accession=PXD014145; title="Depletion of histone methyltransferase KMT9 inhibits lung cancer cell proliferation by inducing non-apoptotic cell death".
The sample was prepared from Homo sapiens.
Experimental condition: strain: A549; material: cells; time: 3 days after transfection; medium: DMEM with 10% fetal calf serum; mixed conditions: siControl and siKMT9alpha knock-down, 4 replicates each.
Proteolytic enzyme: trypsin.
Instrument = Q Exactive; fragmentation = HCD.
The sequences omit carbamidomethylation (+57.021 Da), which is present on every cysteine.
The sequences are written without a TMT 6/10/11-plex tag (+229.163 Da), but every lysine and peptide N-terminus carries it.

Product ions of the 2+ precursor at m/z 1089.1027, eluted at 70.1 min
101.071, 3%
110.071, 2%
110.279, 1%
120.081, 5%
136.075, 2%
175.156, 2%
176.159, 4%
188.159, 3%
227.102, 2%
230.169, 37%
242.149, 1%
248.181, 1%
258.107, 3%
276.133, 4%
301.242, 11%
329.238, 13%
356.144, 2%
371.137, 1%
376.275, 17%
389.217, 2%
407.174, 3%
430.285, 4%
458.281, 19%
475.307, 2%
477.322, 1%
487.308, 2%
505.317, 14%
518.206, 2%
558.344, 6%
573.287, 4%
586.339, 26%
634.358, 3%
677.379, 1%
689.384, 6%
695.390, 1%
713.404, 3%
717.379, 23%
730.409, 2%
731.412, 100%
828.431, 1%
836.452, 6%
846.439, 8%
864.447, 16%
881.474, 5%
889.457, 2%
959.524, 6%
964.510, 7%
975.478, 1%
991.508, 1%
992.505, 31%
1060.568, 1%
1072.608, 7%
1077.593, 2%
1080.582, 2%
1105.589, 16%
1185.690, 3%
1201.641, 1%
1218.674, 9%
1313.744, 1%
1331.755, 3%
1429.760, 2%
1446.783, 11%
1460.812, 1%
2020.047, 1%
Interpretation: VEQMFQILLDPEEK (99%)
Mods: only the fixed ones; Explained intensity: 92%; Bonds covered: 13 of 13; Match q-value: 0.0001; From protein: Protein unc-45 homolog A (UNC45A, Q9H3U1); Protein positions: 153-166; Species: Homo sapiens; Measured neutral mass: 2176.191 Da
Peak identities: y1+ (376.275); y2+ (505.317); y3+ (634.358); y4+ (731.412); y5+ (846.439); y6+ (959.524); y7+ (1072.608); y8+ (1185.690); y9+ (1313.744); y10+ (1460.812); b1+ (329.238); b2+ (458.281); b3+ (586.339); b4+ (717.379); b5+ (864.447); b6+ (992.505); b7+ (1105.589); b8+ (1218.674); b9+ (1331.755); b10+ (1446.783); y2-H2O+ (487.308); y4-H2O+ (713.404); y5-H2O+ (828.431); b6-NH3+ (975.478); b8-NH3+ (1201.641); b10-NH3+ (1429.760); a1+ (301.242); a2+ (430.285); a3+ (558.344); a4+ (689.384); a5+ (836.452); a6+ (964.510); a7+ (1077.593); p-NH3++ (1080.582); internal PE (227.102); internal QI (242.149); internal EQ (258.107); internal FQ (276.133); internal PEE (356.144); internal FQI (389.217); internal QMF (407.174); imm Q (101.071); imm F (120.081); whole tag (230.169)